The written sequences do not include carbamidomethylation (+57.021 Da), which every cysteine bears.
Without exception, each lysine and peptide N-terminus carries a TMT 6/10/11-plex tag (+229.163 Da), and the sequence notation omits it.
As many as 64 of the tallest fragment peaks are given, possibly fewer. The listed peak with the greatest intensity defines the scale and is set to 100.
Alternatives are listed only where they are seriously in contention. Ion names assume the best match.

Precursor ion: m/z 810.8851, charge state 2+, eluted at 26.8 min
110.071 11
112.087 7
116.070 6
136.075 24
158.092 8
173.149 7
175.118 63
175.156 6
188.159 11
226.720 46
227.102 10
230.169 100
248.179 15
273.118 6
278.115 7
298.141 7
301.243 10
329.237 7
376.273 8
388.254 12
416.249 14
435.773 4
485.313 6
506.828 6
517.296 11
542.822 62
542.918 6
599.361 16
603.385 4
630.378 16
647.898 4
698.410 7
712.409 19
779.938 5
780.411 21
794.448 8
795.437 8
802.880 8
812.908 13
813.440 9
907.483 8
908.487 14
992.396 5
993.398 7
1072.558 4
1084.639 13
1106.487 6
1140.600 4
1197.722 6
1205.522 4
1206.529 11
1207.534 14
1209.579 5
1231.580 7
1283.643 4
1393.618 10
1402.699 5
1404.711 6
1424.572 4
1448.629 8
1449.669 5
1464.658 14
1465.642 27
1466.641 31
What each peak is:
- y1, 175.12
- y9, 1205.52
- b1, 416.25
- b2, 517.30
- b3, 630.38
- b5, 907.48
- y1-NH3, 158.09
- y2-NH3, 273.12
- a1, 388.25
- R-NH3 immonium, 112.09
- Y immonium, 136.08
- intact tag, 230.17
Top hit: WTIYNYCTDR 99%
PTMs: only the fixed ones | Elemental formula: C70[13C]4H106N17[15N]O21S | Order not shown by the fragments: Y4-N5, Y6-D9

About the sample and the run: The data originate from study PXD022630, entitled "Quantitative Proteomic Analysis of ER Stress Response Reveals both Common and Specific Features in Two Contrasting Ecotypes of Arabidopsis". Sample species: Arabidopsis thaliana. The sample: material: whole seedlings. Protein digestion was performed with trypsin. Acquisition: HCD on Q Exactive.